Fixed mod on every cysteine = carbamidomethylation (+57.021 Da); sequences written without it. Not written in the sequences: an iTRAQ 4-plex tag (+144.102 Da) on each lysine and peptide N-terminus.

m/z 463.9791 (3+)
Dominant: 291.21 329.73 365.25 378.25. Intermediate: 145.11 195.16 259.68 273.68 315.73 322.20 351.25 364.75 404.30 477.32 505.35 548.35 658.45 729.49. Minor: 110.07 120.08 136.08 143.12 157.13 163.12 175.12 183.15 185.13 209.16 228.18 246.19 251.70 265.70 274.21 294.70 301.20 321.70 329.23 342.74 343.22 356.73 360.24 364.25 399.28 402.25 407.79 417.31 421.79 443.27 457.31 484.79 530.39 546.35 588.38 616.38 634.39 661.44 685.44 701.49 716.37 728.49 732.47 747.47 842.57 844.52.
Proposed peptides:
#1 KLQAIAVSK	strong, 90%
Modified residues: only the fixed ones
Theoretical neutral mass: 1388.9081 Da
Intensity explained: 55%
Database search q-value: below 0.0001
Protein match: PGAP2-interacting protein (Cwh43, Q91YL7)
Location: 559-567
Protein's organism: Mus musculus
Precursor neutral mass: 1388.915 Da
Fragment annotation: 145.11 is tag ion; 157.13 is internal-AI-CO; 185.13 is internal-AI; 209.16 is b1++; 265.70 is b2++; 291.21 is y1; 329.73 is b3++; 356.73 is b4-NH3++; 360.24 is y2-H2O; 365.25 is b4++; 378.25 is y2; 417.31 is b1; 421.79 is b5++; 457.31 is b6++; 477.32 is y3; 530.39 is b2; 548.35 is y4; 658.45 is b3; 661.44 is y5; 701.49 is a4; 729.49 is b4; 732.47 is y6; 842.57 is b5

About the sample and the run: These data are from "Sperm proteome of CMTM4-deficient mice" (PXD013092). Sample organism: Mus musculus. Protease: trypsin. Which instrument? Q Exactive.